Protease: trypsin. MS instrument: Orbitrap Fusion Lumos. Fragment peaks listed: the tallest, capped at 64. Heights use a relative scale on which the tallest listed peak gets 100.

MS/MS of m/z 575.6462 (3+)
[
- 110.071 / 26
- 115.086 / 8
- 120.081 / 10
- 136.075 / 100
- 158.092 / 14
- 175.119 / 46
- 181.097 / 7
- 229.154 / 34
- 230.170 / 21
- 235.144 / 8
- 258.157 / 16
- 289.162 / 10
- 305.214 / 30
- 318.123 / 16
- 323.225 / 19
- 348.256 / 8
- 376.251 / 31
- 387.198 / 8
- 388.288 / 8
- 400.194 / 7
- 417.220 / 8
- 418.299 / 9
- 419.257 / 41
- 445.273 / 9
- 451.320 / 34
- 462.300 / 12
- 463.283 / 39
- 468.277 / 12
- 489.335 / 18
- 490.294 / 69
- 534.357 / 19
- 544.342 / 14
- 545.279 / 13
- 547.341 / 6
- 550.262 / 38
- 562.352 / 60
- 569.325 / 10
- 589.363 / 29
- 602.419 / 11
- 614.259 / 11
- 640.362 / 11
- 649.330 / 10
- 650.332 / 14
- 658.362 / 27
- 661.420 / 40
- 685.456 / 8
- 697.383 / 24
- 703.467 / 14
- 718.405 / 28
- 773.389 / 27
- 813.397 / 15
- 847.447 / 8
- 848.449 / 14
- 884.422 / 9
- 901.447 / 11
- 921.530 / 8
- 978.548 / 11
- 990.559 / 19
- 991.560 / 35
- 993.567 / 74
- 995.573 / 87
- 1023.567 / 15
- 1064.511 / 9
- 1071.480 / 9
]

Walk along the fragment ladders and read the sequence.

The 3+ precursor ion, m/z 575.6462, has neutral mass 1723.917 Da.

The y ions, taken from the C-terminus, build up from water plus a proton (19.018):
y1 175.119: +156.101 = R
y? 289.162: +114.043 = maybe N, or G + G
y? 417.220: +128.058 = Q
y? 545.279: +128.059 = Q
y? 658.362: +113.083 = L/I
y? 773.389: +115.027 = D
y? 901.447: +128.058 = Q
y? 1064.511: +163.064 = Y
MH+ exceeds the last y ion by 660.41, corresponding to residues not identified by this step

b ions: N-terminus first, starting mass one proton (1.007):
b1 376.251: +375.244 = A with the terminal +304.21
b2 463.283: +87.032 = S
b3 562.352: +99.069 = V
b4 661.420: +99.068 = V

The steps fix (+304.21)-ASVVYQDLQQ[114.043]R, where a mass stands for residues that they leave open. L = Leu or Ile.

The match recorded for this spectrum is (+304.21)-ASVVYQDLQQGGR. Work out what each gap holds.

The gap of 114.043 is GG, calculated 114.043.
The whole peptide comes to 1723.918 Da, against 1723.917 measured.

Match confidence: 99%
Assigned peaks: y1+ (175.119), y3+ (289.162), y4+ (417.220), y5+ (545.279), y6+ (658.362), y7+ (773.389), y7++ (387.198), y8+ (901.447), y9+ (1064.511), b1+ (376.251), b2+ (463.283), b3+ (562.352), b4+ (661.420), y1-NH3+ (158.092), y4-NH3+ (400.194), y8-NH3+ (884.422), b2-H2O+ (445.273), b3-H2O+ (544.342), a1+ (348.256), a3+ (534.357), imm Y (136.075), tag ion (305.214)
Looks chimeric with: (+304.21)-NAVEEYVYEM(+15.99)R, charge 3, m/z 574.95; its peaks: b2+ (490.294), b3+ (589.363), y4+ (614.259), b4+ (718.405), b5+ (847.447)